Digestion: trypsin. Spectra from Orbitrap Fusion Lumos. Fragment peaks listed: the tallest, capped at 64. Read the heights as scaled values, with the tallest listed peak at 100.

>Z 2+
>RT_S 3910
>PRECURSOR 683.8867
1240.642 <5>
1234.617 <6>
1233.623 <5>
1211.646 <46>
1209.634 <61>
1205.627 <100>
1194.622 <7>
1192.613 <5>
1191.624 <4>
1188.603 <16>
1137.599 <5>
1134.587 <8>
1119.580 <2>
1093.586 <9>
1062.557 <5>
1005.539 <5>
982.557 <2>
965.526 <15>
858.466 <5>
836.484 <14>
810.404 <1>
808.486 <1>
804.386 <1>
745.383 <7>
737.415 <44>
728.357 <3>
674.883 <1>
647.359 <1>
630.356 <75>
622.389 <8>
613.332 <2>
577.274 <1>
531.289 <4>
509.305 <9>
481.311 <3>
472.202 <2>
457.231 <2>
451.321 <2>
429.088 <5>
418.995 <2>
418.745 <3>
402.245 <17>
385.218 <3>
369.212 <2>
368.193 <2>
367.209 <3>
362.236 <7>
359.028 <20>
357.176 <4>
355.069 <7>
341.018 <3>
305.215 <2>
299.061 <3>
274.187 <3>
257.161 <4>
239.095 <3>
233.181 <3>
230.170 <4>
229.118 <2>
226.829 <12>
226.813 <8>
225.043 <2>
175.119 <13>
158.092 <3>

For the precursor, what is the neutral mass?
The m/z less the proton mass (1.00728), all multiplied by 2, is 1365.759 Da.

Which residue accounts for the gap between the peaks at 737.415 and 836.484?
It works out to 99.069, which fits valine (V) (residue mass 99.068).

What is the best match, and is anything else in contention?
(+304.21)-GFIDVEQVR
Confidence: 0.99

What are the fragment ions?
y5: 630.356
b4: 737.415
y3: 402.245
b6: 965.526
b5: 836.484
y1: 175.119
b2: 509.305
b7: 1093.586
b3: 622.389
y6: 745.383
b1: 362.236
y8: 1005.539
y7: 858.466
y4: 531.289
VEQ internal: 357.176
y2-NH3: 257.161
y1-NH3: 158.092
y6-NH3: 728.357
y3-NH3: 385.218
y2: 274.187
a2: 481.311
intact tag: 305.215
ID internal: 229.118
y5-NH3: 613.332
DVEQ internal: 472.202
IDVE internal: 457.231
a5: 808.486
p-H2O++: 674.883

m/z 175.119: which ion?
Peak at m/z 175.119, assigned y1: the last residue (R), charge 1+.